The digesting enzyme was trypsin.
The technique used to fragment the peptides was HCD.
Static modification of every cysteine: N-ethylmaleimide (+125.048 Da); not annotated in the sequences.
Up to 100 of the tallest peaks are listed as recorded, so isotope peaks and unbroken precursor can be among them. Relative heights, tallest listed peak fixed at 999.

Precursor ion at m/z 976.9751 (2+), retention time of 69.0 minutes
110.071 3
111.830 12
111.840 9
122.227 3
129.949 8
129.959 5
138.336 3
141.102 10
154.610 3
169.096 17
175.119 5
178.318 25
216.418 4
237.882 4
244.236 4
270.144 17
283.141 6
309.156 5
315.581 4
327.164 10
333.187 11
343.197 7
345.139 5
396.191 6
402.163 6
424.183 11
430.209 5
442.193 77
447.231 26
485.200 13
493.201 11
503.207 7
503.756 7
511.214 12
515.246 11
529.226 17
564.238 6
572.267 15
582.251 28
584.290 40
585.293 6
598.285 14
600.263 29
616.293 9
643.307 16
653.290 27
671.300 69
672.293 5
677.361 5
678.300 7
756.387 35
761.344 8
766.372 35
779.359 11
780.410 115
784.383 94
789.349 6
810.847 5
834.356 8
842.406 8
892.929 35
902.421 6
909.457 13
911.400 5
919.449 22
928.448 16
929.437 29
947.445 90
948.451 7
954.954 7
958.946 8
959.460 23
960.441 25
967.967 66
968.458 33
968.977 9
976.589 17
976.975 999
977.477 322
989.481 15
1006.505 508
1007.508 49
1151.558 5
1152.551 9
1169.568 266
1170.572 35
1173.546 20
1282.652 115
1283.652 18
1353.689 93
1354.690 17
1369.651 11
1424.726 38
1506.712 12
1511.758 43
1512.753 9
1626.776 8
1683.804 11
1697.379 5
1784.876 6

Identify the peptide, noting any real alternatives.
PATGDSAALYPEPVHNTGR
Chance of being right: 99%

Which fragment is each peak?
175.119  y1
333.187  y3
447.231  y4
584.290  y5
780.410  y7
909.457  y8
1006.505  y9
503.756  y9++
1169.568  y10
1282.652  y11
1353.689  y12
1424.726  y13
1511.758  y14
756.387  y14++
1626.776  y15
1683.804  y16
842.406  y16++
892.929  y17++
928.448  y18++
169.096  b2
270.144  b3
327.164  b4
442.193  b5
529.226  b6
600.263  b7
671.300  b8
784.383  b9
947.445  b10
1173.546  b12
1369.651  b14
1506.712  b15
989.481  y9-NH3
1151.558  y10-H2O
1152.551  y10-NH3
919.449  y18-H2O++
309.156  b4-H2O
424.183  b5-H2O
511.214  b6-H2O
582.251  b7-H2O
653.290  b8-H2O
766.372  b9-H2O
929.437  b10-H2O
141.102  a2
572.267  a7
643.307  a8
967.967  precursor-H2O++
976.975  precursor++
343.197  internal-SAAL
345.139  internal-ATGD
110.071  imm. H
585.293  y5 iso1
948.451  b10 iso1
977.477  precursor++ iso1
1007.508  y9 iso1
1170.572  y10 iso1
1283.652  y11 iso1
1354.690  y12 iso1
1512.753  y14 iso1